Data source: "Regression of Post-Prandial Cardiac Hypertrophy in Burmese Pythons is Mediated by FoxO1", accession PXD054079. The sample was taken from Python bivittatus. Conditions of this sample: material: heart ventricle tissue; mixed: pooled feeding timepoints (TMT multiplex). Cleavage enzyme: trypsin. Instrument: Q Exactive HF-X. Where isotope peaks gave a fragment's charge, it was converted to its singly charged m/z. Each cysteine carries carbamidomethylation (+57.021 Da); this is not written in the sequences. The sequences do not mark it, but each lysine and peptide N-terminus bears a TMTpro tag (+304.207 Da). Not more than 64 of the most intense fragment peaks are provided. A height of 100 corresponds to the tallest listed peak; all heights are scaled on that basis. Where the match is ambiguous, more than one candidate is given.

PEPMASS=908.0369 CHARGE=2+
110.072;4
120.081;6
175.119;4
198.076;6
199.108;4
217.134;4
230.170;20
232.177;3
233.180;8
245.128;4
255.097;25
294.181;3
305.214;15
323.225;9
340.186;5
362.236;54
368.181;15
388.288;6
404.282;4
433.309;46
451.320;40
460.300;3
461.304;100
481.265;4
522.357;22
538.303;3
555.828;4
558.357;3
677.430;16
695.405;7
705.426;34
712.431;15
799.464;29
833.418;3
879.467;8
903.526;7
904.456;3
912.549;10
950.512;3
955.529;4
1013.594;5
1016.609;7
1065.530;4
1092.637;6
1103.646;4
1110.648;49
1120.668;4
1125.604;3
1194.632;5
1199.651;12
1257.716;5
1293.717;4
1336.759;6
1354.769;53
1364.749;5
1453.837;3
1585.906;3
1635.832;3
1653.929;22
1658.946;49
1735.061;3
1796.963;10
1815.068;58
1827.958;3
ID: GVPFPTLSW[Trp->Kynurenin]AK [0.90]
Mods: oxidation to kynurenine on W9
Elemental formula: C74[13C]14H137N15[15N]4O21
Precursor error: +0.3 ppm
Intensity explained: 70%
Bond coverage: 10 of 10
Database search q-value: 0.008
Neutral mass: 1814.059 Da
Order not shown by the fragments: none
Assigned peaks: 451.320 -> y1, 522.357 -> y2, 712.431 -> y3, 799.464 -> y4, 912.549 -> y5, 1013.594 -> y6, 1110.648 -> y7, 555.828 -> y7(2+), 1257.716 -> y8, 1354.769 -> y9, 1453.837 -> y10, 362.236 -> b1, 461.304 -> b2, 558.357 -> b3, 705.426 -> b4, 903.526 -> b6, 1016.609 -> b7, 1103.646 -> b8, 1293.717 -> b9, 1364.749 -> b10, 695.405 -> y3-17, 1092.637 -> y7-18, 1336.759 -> y9-18, 433.309 -> a2, 677.430 -> a4, 1815.068 -> precursor, 199.108 -> PT internal, 217.134 -> PF-28 internal, 245.128 -> PF internal, 120.081 -> imm. F, 305.214 -> whole tag